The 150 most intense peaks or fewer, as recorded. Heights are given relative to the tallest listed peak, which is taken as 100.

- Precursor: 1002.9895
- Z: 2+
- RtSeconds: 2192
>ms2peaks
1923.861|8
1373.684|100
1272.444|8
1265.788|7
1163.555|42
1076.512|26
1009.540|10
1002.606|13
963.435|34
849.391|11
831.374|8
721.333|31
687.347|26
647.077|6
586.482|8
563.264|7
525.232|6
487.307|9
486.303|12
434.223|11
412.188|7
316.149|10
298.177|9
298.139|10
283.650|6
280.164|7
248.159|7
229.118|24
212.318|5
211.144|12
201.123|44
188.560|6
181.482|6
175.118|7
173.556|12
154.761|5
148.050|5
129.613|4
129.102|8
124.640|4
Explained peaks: 129.102 (y(1)-18), 201.123 (a(2)), 211.144 (int PL), 229.118 (b(2)), 248.159 (y(2)), 280.164 (int PLS-18), 298.139 (b(3)-18), 298.177 (int PLS), 316.149 (b(3)), 434.223 (y(4)), 563.264 (y(5)), 687.347 (y(13)(2+)), 721.333 (y(7)), 831.374 (y(8)-18), 849.391 (y(8)), 963.435 (y(9)), 1076.512 (y(10)), 1163.555 (y(11)), 1373.684 (y(13))
Top hit: DLSSTGAPLSLNQSAEDATK
ID confidence: 0.99
Mods: none; Chemical formula: C82H137N23O35; Error: -0.1 ppm; Explained intensity: 73%; Bonds covered: 11 of 19; Observed mass: 2003.964 Da; Order taken from the database: D1-L2, S4-A7, P8-L9, S14-A15, D17-A18, T19-K20

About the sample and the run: The proteins were cleaved with trypsin. Which instrument? Orbitrap Fusion.